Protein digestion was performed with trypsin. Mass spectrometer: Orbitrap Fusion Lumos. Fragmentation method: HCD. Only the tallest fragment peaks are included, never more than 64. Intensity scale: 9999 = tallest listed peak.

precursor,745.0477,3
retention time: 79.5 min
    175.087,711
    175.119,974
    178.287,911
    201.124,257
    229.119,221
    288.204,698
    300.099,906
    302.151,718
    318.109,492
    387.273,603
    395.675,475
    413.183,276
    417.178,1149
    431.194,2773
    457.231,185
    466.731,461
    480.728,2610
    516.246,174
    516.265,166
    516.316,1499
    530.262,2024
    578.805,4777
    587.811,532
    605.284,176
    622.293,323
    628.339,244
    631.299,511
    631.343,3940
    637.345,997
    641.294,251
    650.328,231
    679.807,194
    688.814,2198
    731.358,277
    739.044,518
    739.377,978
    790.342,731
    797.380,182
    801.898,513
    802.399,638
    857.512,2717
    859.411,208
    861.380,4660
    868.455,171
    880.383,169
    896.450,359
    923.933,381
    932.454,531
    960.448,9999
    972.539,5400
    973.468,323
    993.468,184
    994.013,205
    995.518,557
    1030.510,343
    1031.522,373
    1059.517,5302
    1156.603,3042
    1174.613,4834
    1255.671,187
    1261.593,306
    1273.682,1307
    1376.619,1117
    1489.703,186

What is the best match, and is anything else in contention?
- M(+15.99)VEREEAVVW(+15.99)DILDEVIR: 0.90

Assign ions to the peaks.
y1 (175.119); internal VE-CO (201.124); internal VE (229.119); y2 (288.204); internal VW(+15.99) (302.151); internal W(+15.99)D (318.109); y3 (387.273); b6(2+) (395.675); internal VW(+15.99)D (417.178); b7(2+) (431.194); internal DILD (457.231); b8(2+) (480.728); internal VVW(+15.99)D (516.246); y4 (516.316); b9(2+) (530.262); y9-H2O(2+) (578.805); y9(2+) (587.811); b10-H2O(2+) (622.293); y10-H2O(2+) (628.339); b10(2+) (631.299); y5 (631.343); y10(2+) (637.345); b11-H2O(2+) (679.807); b11(2+) (688.814); p-H2O(3+) (739.044); p-NH3(3+) (739.377); b6 (790.342); b7-CH4SO (797.380); b13(2+) (801.898); b13(2+) isotope (802.399); y7 (857.512); b14(2+) (859.411); b7 (861.380); b8-CH4SO (896.450); b15(2+) (923.933); a8 (932.454); b8 (960.448); y8 (972.539); b16(2+) (973.468); y16(2+) (994.013); b9-CH4SO (995.518); a9 (1031.522); b9 (1059.517); y9-H2O (1156.603); y9 (1174.613); y10-H2O (1255.671); b10 (1261.593); y10 (1273.682); b11 (1376.619); b12 (1489.703)

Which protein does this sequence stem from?
DNA-directed RNA polymerase subunit beta' (rpoC, P0A8T8), residues 400 to 417.

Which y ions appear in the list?
y1, y2, y3, y4, y5, y7, y8, y9, y10 and y16.

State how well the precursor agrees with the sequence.
Calculation gives m/z 745.0438, hence an error of +5.2 ppm.

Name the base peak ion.
m/z 960.448 represents b8, namely the first 8 residues (MVEREEAV), charge 1+.